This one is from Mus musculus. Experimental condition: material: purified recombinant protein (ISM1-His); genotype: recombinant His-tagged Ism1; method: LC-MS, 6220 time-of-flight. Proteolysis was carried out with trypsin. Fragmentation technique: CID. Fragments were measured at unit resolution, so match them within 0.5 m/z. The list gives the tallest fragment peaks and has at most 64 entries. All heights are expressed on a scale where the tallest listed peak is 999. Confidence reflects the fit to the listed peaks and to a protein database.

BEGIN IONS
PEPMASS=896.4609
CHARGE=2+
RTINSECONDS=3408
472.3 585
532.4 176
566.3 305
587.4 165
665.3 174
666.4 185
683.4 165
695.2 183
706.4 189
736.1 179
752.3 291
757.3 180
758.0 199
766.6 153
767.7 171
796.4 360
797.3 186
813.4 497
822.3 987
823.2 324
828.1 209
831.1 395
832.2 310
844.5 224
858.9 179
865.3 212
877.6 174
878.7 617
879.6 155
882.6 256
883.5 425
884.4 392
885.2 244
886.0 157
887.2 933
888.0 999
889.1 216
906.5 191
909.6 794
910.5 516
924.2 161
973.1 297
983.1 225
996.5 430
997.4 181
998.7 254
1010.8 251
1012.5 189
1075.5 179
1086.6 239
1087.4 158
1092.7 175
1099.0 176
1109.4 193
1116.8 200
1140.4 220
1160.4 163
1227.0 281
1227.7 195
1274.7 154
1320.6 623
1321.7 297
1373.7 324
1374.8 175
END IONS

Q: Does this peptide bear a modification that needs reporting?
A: Negative.

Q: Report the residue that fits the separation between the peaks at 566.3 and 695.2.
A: They sit 128.9 apart, and that matches glutamate (E) (residue mass 129.0).

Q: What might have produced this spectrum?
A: GKGAGTPNLISTEFSAEL
Confidence: very high, 99%
Alternatives: n/a

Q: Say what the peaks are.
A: 566.3: y5; 695.2: y6; 883.5: y8; 996.5: y9; 1320.6: y12; 472.3: b6; 683.4: b8; 909.6: b10; 1373.7: b14; 831.1: b17^2; 665.3: b8-18; 666.4: b8-17; 796.4: y7 or b9; 887.2: precursor-18^2; 910.5: b10 iso1; 997.4: y9 iso1; 1321.7: y12 iso1; 1374.8: b14 iso1

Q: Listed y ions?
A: y5, y6, y8, y9 and y12.

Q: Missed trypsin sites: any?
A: 1; cleavage was missed after K2.

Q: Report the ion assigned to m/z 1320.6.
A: m/z 1320.6 represents y12, namely the last 12 residues (PNLISTEFSAEL), charge 1+.

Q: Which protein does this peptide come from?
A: Isthmin-1 (Ism1, A2ATD1), residues 387 to 404.